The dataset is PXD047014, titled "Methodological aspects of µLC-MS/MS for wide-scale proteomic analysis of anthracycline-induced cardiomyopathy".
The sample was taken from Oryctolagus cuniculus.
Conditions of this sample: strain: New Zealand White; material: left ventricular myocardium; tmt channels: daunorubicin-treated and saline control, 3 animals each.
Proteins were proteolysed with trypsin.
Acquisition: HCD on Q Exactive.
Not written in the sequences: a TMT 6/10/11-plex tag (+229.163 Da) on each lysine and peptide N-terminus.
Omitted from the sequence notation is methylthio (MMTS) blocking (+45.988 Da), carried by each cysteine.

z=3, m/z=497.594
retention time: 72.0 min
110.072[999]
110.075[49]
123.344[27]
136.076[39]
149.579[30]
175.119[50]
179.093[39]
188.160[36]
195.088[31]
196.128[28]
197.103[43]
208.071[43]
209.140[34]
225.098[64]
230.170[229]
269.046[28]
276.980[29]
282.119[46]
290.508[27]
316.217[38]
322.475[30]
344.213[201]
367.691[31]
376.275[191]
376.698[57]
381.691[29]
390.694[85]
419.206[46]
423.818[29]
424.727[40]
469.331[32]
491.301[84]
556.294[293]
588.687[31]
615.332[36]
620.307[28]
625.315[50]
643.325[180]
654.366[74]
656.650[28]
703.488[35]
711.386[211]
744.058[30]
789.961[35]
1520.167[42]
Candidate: NPDSHGYDK (confident)
Molecular formula: C59[13C]8H101N15[15N]2O21
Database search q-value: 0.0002
Source protein: NADH dehydrogenase [ubiquinone] 1 beta subcomplex subunit 11, mitochondrial (NDUFB11, G1SV04)
Protein positions: 70-78
Organism: Oryctolagus cuniculus
Precursor neutral mass: 1489.760 Da
Stretches of unproven order: P2-D3
Labelled peaks:
immonium H: 110.07
b_3: 556.29
intact tag: 230.17
y_4: 711.39
b_1: 344.21
y_1: 376.28
b_4: 643.33
b_5++: 390.69
y_2: 491.30
y_3: 654.37
int(SH): 225.10
b_4-H2O: 625.32
int(SHG): 282.12
b_6++: 419.21
int(SH-CO): 197.10
y_5++: 424.73
immonium Y: 136.08
a_1: 316.22
a_4: 615.33
int(HG): 195.09
b_5-H2O++: 381.69